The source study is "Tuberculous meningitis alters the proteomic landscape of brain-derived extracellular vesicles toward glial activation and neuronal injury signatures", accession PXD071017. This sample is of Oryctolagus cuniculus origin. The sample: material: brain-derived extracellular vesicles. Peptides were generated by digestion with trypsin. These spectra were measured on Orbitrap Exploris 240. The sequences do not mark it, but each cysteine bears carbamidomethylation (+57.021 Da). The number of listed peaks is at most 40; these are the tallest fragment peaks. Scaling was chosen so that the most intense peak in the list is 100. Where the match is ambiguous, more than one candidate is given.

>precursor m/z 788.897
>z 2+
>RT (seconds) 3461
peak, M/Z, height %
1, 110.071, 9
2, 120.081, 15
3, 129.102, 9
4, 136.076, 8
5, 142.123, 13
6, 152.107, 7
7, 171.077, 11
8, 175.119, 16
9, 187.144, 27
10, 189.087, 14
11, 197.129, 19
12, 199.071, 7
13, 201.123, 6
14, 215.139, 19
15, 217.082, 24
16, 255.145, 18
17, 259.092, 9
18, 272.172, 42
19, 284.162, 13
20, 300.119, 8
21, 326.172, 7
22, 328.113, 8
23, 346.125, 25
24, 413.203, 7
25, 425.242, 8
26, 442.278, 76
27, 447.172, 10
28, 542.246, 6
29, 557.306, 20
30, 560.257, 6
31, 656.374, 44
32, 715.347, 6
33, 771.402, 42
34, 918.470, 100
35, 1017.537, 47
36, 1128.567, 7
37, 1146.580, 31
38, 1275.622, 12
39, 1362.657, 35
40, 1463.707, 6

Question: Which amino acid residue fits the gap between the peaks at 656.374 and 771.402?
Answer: The gap equals 115.028 and corresponds to aspartate (D), which has a residue mass of 115.027.

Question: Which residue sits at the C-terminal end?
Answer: Arginine (R).

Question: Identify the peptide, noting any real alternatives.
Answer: LTSEEVFDVDGIPR (high)

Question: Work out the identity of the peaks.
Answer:
  175.119 y1
  272.172 y2
  442.278 y4
  557.306 y5
  656.374 y6
  771.402 y7
  918.470 y8
  1017.537 y9
  1146.580 y10
  1275.622 y11
  1362.657 y12
  1463.707 y13
  215.139 b2
  560.257 b5
  255.145 y2-NH3
  1128.567 y10-H2O
  197.129 b2-H2O
  284.162 b3-H2O
  413.203 b4-H2O
  542.246 b5-H2O
  187.144 a2
  171.077 int TS-H2O
  189.087 int TS
  199.071 int SE-H2O
  217.082 int SE
  259.092 int EE
  328.113 int SEE-H2O
  346.125 int SEE
  447.172 int TSEE
  120.081 immonium F